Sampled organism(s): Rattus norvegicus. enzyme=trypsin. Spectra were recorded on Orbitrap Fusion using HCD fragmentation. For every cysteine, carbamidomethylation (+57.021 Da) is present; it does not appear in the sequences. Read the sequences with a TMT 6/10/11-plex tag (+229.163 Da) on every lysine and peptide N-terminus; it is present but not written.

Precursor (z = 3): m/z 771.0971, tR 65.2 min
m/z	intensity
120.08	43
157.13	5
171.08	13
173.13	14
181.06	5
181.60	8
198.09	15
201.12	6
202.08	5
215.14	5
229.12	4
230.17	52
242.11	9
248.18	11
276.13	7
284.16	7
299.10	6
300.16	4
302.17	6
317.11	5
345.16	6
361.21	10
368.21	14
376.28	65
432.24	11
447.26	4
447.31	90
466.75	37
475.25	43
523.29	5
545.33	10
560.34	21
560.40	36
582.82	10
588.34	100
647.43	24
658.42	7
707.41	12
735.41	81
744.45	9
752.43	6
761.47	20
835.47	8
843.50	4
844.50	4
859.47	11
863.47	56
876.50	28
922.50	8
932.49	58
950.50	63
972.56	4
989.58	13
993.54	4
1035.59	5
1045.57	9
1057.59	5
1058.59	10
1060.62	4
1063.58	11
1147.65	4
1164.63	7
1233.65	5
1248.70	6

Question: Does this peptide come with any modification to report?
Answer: No, there is none to report.

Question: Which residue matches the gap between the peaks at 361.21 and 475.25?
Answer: Between the peaks lies a gap of 114.04, matching asparagine (N), for which the residue mass is 114.04.

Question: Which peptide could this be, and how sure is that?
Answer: MNLFQSITSALDNSLAK [0.99]

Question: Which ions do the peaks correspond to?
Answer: 588.34: b3, 447.31: y2, 735.41: b4, 376.28: y1, 950.50: b6, 932.49: b6-H2O, 863.47: b5, 230.17: tag ion, 475.25: b2, 120.08: immonium F, 560.40: y3, 876.50: y6, 647.43: y4, 560.34: a3, 761.47: y5, 173.13: int. SI-CO, 989.58: y7, 707.41: a4, 859.47: y6-NH3, 1063.58: b7, 361.21: b1, 744.45: y5-NH3, 1045.57: b7-H2O, 835.47: a5, 922.50: a6, 276.13: int. FQ, 1164.63: b8, 284.16: int. SIT-H2O, 201.12: int. SI, 1248.70: y10, 302.17: int. SIT, 299.10: int. DNS-H2O, 1035.59: a7, 215.14: int. IT, 202.08: int. NS, 1233.65: b9-H2O, 317.11: int. DNS, 300.16: int. ALD, 1147.65: y9, 972.56: y7-NH3, 229.12: int. LD, 447.26: a2, 1060.62: y8

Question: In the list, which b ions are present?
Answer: b1, b2, b3, b4, b5, b6, b7 and b8.

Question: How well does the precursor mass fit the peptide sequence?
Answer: Expected m/z 771.0959; deviation +1.5 ppm.

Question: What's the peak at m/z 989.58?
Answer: At m/z 989.58: y7, corresponding to the last 7 residues (LDNSLAK), charge 1+.

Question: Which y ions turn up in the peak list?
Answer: y1, y2, y3, y4, y5, y6, y7, y8, y9 and y10.